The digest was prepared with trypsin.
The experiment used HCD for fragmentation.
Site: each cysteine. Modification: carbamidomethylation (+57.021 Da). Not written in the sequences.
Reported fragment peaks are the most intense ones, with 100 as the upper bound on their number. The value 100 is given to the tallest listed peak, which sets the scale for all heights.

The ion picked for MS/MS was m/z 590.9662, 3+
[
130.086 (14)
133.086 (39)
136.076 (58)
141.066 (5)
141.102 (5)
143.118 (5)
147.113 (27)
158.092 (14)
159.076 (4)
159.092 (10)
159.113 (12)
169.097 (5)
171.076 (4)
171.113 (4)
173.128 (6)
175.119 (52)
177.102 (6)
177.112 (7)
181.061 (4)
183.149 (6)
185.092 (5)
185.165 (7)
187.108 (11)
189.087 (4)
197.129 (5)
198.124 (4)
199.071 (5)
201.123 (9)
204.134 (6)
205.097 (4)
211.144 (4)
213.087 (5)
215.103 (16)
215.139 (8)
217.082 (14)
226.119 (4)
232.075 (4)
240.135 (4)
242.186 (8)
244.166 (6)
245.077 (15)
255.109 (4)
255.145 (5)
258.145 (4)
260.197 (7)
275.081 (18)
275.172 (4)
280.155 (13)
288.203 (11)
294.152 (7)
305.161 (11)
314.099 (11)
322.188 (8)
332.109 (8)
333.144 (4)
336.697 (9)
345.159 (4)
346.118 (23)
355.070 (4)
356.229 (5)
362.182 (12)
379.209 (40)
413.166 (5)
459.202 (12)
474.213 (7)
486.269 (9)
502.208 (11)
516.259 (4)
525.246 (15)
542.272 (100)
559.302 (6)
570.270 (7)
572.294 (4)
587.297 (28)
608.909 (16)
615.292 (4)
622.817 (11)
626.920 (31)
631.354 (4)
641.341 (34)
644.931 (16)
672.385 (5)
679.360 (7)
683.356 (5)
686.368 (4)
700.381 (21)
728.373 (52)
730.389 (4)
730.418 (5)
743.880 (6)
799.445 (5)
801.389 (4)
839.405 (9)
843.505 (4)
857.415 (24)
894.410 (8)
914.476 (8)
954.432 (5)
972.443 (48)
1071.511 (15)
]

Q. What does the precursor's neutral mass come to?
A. Evaluating 3 × (m/z − 1.00728) gives 1769.877 Da.

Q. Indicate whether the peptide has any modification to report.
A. No modification to report.

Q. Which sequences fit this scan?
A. IKNCAIVDESVYGFR 99%

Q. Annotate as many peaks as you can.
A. 136.076: immonium Y, 158.092: y1-NH3, 159.113: internal SV-CO, 169.097: internal SV-H2O, 175.119: y1, 177.102: internal GF-CO, 187.108: internal SV, 189.087: internal ES-CO, 199.071: internal ES-H2O, 205.097: internal GF, 215.103: internal VD, 217.082: internal ES, 232.075: internal CA, 242.186: b2, 245.077: internal DE, 275.081: internal NC, 294.152: b5^2, 305.161: y2-NH3, 314.099: internal DES-H2O, 322.188: y2, 332.109: internal DES, 345.159: internal CAI, 346.118: internal NCA, 356.229: b3, 362.182: y3-NH3, 379.209: y3, 459.202: internal NCAI, 474.213: internal KNCA, 516.259: b4, 525.246: y4-NH3, 542.272: y4, 559.302: a5, 570.270: b5-NH3, 587.297: b5, 641.341: y5, 672.385: a6, 683.356: b6-NH3, 700.381: b6, 728.373: y6, 799.445: b7, 839.405: y7-H2O, 857.415: y7, 914.476: b8, 954.432: y8-H2O, 972.443: y8, 1071.511: y9

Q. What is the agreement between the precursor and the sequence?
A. Calculated m/z 590.9663 implies an error of -0.2 ppm.

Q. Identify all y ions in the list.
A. y1, y2, y3, y4, y5, y6, y7, y8 and y9.